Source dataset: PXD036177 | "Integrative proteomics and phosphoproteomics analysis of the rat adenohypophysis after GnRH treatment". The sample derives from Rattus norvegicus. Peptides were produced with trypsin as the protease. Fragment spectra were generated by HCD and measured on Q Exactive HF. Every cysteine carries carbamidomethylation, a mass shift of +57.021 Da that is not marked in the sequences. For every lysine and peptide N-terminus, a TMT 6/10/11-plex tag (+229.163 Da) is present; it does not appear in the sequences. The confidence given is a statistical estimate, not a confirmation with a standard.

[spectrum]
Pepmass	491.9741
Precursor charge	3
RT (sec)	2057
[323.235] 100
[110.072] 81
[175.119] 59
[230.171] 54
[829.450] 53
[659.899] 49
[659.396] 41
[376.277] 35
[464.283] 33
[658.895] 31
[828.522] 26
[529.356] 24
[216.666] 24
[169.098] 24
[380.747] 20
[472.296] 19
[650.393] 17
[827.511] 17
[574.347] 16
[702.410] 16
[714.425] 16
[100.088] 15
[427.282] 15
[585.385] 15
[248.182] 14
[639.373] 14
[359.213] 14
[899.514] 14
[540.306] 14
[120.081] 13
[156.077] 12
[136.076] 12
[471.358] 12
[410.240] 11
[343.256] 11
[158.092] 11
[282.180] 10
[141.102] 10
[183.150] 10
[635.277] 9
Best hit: EIIEDIKR
P(correct): 99%
Mods: only the fixed ones | Chemical formula: C60[13C]8H118N14[15N]2O19 | Error: +2.5 ppm | Matched intensity: 38% | Bonds covered: 6 of 7 | Source protein: Phospholipid-transporting ATPase (Atp8a1, A6JDA0) | Location: 116-123 | Taxon: Rattus norvegicus | Order not fixed by the main ion series: I6-K7
Peak annotations:
m/z 175.12: y1
m/z 323.24: y3++
m/z 380.75: y4++
m/z 359.21: b1
m/z 472.30: b2
m/z 585.39: b3
m/z 714.43: b4
m/z 829.45: b5
m/z 650.39: b7++
m/z 158.09: y1-NH3
m/z 230.17: whole tag